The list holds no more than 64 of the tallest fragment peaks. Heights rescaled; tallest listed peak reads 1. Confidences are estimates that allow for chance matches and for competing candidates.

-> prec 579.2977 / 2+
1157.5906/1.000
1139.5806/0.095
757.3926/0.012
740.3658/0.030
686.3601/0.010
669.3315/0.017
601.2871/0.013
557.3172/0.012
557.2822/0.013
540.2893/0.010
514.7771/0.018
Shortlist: {"ETGLAEERPR": "90%"}
Modifications: none; Error: -2.4 ppm; Cleavages seen: 4 of 9; Protein match: Endolytic murein transglycosylase (mltG, A0A0H3C7B6); Organism: Caulobacter vibrioides; Precursor neutral mass: 1156.581 Da; Residues the ladder does not order: T2-L4, E7-R10
Marked peaks: 557.3172 = y4; 686.3601 = y5; 757.3926 = y6; 514.7771 = y9^2; 601.2871 = b6; 540.2893 = y4-17; 669.3315 = y5-17; 740.3658 = y6-17; 1157.5906 = parent

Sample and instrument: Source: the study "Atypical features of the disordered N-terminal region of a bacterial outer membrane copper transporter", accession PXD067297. Biological source: Caulobacter vibrioides NA1000. The sample: strain: NA1000; medium: PYE. The digest was prepared with trypsin. The mass spectrometer was timsTOF Pro.